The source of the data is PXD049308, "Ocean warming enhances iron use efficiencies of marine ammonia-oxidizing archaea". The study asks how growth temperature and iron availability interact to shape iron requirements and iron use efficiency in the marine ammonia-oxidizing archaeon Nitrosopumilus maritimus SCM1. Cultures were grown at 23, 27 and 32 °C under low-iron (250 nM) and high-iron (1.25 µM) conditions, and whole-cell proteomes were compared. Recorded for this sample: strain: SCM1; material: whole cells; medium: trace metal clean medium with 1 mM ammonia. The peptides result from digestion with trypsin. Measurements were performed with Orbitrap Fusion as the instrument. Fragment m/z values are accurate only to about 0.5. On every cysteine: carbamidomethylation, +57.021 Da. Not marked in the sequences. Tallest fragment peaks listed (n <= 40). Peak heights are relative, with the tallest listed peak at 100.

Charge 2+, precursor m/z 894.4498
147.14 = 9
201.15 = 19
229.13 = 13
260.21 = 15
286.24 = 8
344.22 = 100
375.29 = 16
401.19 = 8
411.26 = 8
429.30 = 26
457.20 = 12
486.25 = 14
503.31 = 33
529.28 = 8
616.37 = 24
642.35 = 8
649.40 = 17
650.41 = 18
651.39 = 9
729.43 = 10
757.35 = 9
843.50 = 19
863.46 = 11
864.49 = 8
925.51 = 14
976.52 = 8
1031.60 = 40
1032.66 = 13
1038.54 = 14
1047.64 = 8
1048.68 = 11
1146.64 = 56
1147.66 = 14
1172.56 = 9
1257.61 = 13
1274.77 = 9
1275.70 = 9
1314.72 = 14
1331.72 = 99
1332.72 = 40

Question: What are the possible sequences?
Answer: LDDIGQDGMNLIQDIK
Match confidence: 0.99

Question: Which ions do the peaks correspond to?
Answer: b3 at 344.22; y12 at 1331.72; y10 at 1146.64; y12 13C at 1332.72; y9 at 1031.60; y4 at 503.31; a4 at 429.30; y5 at 616.37; y7 at 843.50; a2 at 201.15; y3 at 375.29; y2 at 260.21; y10 13C at 1147.66; a5 or y4-NH3 at 486.25; y12-NH3 at 1314.72; b2 at 229.13; y9 13C at 1032.66; y11-NH3 or a12 at 1257.61; b4 at 457.20; y6 at 729.43; b7 at 757.35; y11 at 1274.77; b11 at 1172.56; y1 at 147.14; b6 at 642.35

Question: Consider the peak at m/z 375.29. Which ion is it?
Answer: m/z 375.29 is identified as y3, representing the last 3 residues (DIK), charge 1+.

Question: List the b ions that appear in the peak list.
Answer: b2, b3, b4, b6, b7 and b11.

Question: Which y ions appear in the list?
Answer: y1, y2, y3, y4, y5, y6, y7, y9, y10, y11 and y12.